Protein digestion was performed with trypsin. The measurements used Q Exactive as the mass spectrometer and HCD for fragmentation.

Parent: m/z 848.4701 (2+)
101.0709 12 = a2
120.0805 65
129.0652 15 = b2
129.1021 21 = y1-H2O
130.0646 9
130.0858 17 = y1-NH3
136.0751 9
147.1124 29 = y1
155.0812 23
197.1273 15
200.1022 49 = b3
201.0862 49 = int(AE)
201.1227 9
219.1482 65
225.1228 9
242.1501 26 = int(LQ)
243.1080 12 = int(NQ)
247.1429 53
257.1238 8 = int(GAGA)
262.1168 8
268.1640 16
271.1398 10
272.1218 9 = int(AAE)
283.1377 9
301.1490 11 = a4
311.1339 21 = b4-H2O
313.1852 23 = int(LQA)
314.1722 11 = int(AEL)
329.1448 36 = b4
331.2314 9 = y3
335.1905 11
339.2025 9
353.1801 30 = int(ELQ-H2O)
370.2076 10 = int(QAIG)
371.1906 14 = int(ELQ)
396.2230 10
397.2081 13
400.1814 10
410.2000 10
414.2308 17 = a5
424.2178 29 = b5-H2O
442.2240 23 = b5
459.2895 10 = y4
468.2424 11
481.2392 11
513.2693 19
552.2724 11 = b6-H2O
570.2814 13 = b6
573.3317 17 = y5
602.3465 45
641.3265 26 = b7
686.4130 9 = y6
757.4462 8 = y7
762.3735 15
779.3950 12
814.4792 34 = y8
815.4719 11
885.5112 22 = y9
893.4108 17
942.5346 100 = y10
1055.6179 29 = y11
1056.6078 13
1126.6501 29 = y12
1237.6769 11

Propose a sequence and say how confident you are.
GAAELQAIGAGALNQAIK - 0.99

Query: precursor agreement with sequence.
Compared with the calculated m/z (848.4730), the error amounts to -3.5 ppm.